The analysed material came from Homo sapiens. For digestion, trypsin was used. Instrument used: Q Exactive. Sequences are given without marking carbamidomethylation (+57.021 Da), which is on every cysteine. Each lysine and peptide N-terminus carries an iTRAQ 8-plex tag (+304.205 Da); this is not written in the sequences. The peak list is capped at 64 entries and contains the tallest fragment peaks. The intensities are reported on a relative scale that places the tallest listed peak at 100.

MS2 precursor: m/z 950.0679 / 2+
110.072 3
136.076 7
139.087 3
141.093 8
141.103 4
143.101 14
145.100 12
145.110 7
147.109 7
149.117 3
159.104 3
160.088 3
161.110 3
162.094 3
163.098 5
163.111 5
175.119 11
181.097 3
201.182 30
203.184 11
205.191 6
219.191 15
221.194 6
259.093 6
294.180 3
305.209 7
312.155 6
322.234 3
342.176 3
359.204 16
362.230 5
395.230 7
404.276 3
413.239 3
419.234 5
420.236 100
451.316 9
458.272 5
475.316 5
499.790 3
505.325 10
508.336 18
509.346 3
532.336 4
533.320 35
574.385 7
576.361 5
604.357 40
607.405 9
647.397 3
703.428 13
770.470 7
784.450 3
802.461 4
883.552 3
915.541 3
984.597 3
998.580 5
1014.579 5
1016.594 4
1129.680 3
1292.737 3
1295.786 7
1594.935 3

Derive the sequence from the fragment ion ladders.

From precursor m/z 950.0679 and charge 2+, the neutral mass comes to 1898.121 Da.

y series (read from the C-terminus; start 19.018, water plus a proton):
y1 451.316: +432.298 = K(+304.21)
y2 508.336: +57.020 = G
y3 607.405: +99.069 = V
y4 770.470: +163.065 = Y
y5 883.552: +113.082 = L/I
y6 984.597: +101.045 = T
y? 1295.786: +311.189 = a stretch of undetermined residues
Gap between the last y ion and the whole peptide (MH+): 603.34 = a stretch of undetermined residues

b ions, from the N-terminus, starting at a proton (1.007):
b1 420.236: +419.229 = D with the terminal +304.21
b2 533.320: +113.084 = L/I
b3 604.357: +71.037 = A
b5 802.461: +198.104 = a gap that could be P + T
b6 915.541: +113.080 = L/I
b7 1016.594: +101.053 = T
b8 1129.680: +113.086 = L/I
b9 1292.737: +163.057 = Y
What is left from the last b ion to MH+ less water: 588.38 = a stretch of undetermined residues

That gives DLA<gap 198.104>LTLYVGK; these steps do not settle the rest. L = Leu or Ile.

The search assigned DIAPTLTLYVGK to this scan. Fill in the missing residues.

- PT: calculated 198.100, observed 198.104
Calculated mass 1898.134 Da; observed 1898.121 Da.

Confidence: 0.99
Fragment assignments: 451.316 y1, 508.336 y2, 607.405 y3, 770.470 y4, 883.552 y5, 984.597 y6, 1295.786 y9, 420.236 b1, 533.320 b2, 604.357 b3, 802.461 b5, 915.541 b6, 1016.594 b7, 1129.680 b8, 1292.737 b9, 784.450 b5-H2O, 998.580 b7-H2O, 505.325 a2, 576.361 a3, 413.239 internal-PTLT, 136.076 Imm-Y, 305.209 cleaved tag